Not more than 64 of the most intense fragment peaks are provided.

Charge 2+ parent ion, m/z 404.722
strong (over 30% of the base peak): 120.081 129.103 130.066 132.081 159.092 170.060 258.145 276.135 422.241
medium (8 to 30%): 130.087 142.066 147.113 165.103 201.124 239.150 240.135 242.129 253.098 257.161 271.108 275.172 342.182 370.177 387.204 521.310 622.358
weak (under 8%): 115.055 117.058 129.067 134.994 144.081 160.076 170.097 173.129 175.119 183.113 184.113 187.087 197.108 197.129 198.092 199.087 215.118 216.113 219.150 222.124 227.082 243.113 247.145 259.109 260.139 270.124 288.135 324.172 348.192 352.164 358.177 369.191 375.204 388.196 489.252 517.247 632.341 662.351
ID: WTVFQK
Estimated probability: 99%
Not ruled out: none
Modified residues: none
Molecular formula: C40H57N9O9
Calculated mass: 807.4279 Da
Bonds covered: 5 of 5
Order taken from the database: none
Fragment annotation: 120.081: imm(F), 129.103: y1-H2O, 130.087: y1-NH3, 147.113: y1, 159.092: imm(W), 257.161: y2-H2O, 258.145: y2-NH3, 260.139: a2, 270.124: b2-H2O, 275.172: y2, 288.135: b2, 348.192: internal-TVF, 369.191: b3-H2O, 375.204: internal-VFQ, 387.204: b3, 422.241: y3, 521.310: y4, 622.358: y5

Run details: Origin (species): Homo sapiens. Fragmentation | HCD.